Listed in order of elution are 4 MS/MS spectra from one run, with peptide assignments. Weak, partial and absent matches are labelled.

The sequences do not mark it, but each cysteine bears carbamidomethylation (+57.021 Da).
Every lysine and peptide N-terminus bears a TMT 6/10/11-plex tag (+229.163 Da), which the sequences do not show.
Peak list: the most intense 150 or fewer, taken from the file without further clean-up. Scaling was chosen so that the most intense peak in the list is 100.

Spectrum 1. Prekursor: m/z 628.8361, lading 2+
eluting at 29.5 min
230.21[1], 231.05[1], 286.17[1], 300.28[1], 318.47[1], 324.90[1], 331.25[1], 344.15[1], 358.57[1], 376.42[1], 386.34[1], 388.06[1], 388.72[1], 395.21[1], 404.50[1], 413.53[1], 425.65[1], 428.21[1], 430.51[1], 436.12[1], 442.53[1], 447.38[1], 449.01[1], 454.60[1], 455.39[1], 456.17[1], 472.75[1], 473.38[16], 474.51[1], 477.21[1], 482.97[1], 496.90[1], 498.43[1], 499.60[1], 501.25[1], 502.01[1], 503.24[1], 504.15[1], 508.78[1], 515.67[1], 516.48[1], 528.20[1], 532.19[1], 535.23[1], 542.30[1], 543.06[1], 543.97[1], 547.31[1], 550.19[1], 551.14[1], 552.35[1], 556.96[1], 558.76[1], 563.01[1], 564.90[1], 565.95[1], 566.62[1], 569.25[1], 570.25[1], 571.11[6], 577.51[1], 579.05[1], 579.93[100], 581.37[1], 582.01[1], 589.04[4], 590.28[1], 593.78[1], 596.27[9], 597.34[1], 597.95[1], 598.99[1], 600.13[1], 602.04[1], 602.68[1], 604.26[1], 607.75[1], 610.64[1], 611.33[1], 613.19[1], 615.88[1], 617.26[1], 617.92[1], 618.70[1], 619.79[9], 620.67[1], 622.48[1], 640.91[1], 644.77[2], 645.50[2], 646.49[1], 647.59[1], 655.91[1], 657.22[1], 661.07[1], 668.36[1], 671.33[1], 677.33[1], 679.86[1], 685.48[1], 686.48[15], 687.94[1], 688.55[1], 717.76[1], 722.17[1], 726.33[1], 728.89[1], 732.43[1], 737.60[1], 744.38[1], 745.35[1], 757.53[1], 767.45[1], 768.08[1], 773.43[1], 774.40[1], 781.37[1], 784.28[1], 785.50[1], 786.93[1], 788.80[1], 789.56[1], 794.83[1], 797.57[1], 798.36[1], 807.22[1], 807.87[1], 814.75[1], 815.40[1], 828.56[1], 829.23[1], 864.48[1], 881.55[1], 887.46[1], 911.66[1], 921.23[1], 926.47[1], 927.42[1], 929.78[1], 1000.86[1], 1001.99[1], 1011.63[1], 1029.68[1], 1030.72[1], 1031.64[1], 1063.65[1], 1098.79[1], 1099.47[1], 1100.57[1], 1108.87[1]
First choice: no peptide assigned

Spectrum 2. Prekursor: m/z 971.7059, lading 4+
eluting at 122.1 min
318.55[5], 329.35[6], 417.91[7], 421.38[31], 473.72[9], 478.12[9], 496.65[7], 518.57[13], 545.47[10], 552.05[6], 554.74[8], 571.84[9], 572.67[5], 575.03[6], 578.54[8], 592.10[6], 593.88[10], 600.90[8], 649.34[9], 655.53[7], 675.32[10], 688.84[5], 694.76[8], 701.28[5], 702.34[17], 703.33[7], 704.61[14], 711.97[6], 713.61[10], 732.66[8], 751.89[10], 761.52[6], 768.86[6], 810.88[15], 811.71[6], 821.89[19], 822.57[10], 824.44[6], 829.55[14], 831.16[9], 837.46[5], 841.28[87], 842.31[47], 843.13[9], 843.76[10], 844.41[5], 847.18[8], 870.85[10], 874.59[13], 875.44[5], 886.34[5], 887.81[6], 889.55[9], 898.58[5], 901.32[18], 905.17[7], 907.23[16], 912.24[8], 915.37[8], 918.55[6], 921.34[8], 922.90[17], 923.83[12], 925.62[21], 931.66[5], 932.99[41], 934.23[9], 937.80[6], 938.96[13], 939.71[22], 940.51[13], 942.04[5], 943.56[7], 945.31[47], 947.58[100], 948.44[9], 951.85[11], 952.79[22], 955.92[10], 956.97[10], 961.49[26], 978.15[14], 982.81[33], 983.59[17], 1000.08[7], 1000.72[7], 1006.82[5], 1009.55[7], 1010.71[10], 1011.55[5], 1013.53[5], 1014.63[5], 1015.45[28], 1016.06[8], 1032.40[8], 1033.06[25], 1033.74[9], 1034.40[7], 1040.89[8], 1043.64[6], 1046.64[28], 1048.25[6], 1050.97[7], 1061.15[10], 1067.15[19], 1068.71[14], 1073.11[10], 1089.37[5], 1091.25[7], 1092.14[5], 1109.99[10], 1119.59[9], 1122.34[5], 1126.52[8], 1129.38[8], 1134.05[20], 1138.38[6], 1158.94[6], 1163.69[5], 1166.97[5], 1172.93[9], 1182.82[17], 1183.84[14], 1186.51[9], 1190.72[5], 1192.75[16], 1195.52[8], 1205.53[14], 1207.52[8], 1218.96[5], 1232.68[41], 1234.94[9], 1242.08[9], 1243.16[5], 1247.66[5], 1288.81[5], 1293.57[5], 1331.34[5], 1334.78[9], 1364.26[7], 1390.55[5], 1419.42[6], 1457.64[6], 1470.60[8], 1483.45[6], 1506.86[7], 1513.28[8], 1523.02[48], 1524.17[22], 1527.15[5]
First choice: no confident match

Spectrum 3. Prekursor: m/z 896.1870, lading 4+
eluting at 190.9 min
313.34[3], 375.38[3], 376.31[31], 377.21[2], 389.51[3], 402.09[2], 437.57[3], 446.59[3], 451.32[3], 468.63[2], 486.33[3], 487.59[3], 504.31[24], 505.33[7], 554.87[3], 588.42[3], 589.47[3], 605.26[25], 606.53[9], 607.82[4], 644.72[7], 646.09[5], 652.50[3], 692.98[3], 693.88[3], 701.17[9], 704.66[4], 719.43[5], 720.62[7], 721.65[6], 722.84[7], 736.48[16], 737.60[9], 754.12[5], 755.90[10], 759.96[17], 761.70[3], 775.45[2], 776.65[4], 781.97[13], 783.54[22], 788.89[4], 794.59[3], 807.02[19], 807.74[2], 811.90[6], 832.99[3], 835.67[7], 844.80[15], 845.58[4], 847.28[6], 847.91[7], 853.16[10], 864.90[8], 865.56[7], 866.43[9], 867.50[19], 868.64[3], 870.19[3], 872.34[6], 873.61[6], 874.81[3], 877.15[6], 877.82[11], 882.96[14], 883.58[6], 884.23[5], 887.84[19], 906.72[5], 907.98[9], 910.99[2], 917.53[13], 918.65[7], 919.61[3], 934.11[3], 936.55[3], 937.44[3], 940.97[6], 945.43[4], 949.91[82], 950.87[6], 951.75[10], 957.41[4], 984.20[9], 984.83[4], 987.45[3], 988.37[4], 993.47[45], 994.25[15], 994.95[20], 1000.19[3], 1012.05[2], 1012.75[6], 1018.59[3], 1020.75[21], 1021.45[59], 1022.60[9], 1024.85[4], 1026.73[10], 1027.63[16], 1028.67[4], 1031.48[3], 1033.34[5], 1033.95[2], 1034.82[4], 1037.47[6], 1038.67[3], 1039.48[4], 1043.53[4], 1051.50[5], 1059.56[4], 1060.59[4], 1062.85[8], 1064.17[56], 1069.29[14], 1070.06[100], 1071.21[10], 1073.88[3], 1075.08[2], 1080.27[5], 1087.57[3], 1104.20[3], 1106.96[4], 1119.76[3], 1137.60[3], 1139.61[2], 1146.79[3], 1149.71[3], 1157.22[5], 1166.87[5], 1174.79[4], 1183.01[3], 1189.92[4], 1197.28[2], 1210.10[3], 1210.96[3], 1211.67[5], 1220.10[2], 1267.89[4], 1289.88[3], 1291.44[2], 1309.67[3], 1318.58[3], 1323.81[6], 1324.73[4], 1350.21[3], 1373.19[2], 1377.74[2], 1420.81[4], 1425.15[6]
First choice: none found

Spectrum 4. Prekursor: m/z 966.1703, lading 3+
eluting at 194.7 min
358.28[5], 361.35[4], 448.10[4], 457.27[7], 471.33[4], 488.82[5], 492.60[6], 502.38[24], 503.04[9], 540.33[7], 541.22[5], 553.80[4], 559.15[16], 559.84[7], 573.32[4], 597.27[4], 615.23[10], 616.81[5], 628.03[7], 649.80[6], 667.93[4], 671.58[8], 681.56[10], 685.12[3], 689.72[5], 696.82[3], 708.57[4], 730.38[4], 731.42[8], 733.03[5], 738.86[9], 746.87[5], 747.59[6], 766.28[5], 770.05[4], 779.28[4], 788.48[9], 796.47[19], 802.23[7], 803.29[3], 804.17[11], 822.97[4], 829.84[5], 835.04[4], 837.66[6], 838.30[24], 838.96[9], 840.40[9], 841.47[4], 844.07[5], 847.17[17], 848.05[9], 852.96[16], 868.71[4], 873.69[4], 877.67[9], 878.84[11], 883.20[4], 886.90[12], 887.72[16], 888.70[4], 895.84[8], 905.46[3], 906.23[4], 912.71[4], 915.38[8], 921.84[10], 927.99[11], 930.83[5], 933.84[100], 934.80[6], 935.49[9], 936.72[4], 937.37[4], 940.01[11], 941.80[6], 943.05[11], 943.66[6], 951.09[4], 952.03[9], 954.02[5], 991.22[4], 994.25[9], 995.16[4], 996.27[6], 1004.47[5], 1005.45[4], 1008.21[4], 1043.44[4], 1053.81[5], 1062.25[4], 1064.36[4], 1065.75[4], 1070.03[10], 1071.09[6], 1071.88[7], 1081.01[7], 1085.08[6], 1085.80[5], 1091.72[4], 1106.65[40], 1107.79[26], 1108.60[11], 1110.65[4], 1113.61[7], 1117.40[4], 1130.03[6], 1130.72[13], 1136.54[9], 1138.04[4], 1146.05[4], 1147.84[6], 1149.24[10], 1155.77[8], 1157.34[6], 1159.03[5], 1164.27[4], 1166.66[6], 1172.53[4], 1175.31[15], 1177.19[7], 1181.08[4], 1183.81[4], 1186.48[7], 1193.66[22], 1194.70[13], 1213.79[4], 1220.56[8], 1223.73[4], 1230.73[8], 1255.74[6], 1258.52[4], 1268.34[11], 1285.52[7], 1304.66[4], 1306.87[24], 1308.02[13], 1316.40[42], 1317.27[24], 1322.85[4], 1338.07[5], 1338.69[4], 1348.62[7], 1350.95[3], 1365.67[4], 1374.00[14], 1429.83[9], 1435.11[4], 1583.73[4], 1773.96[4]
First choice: unidentified

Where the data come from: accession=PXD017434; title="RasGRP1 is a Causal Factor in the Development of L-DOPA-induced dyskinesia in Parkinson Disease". The sample is from Mus musculus. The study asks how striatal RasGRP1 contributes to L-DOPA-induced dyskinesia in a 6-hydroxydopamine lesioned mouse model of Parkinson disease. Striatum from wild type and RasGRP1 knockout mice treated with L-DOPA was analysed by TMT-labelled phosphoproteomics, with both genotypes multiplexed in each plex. Sample conditions: material: striatum; treatment: L-DOPA; extract: phosphopeptide enrichment (Fe-NTA). The peptides result from digestion with trypsin. Mass spectrometer: Orbitrap Fusion. Fragmentation method: CID. Fragment m/z values are accurate only to about 0.5.